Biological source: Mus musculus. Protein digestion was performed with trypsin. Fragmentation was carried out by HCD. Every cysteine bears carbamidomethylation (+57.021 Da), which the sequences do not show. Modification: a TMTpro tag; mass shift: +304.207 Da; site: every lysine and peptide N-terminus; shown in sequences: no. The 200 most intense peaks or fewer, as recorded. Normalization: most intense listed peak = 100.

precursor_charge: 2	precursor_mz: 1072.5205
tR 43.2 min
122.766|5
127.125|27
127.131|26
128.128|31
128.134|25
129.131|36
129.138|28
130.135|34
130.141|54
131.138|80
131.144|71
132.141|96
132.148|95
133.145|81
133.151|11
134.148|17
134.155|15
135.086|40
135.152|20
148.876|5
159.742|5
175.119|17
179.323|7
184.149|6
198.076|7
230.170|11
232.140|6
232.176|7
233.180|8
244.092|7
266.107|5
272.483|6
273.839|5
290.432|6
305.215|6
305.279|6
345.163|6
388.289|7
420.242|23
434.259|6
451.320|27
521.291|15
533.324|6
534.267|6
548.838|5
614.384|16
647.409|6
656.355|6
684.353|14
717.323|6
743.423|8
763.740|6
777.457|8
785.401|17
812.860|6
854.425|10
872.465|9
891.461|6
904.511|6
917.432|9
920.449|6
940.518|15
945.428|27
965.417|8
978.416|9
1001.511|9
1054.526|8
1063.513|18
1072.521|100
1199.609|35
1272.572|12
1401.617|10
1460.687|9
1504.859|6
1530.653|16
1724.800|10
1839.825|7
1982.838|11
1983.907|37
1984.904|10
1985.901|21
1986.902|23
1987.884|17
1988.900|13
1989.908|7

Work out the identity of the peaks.
451.320 y_1, 614.384 y_2, 743.423 y_3, 872.465 y_4, 1001.511 y_5, 1199.609 y_7, 1460.687 y_9, 1724.800 y_11, 420.242 b_1, 521.291 b_2, 684.353 b_3, 785.401 b_4, 945.428 b_5, 1272.572 b_8, 1401.617 b_9, 1530.653 b_10, 656.355 a_3, 917.432 a_5, 1063.513 p-H2O²⁺, 1072.521 p²⁺, 305.215 cleaved tag, 127.125 tag reporter, 127.131 tag reporter, 128.128 tag reporter, 128.134 tag reporter, 129.131 tag reporter, 129.138 tag reporter, 130.135 tag reporter, 130.141 tag reporter, 131.138 tag reporter, 131.144 tag reporter, 132.141 tag reporter, 132.148 tag reporter, 133.145 tag reporter, 133.151 tag reporter, 134.148 tag reporter, 134.155 tag reporter, 135.152 tag reporter

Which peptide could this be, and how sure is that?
{"DTYTCPTEEEYK": "99%"}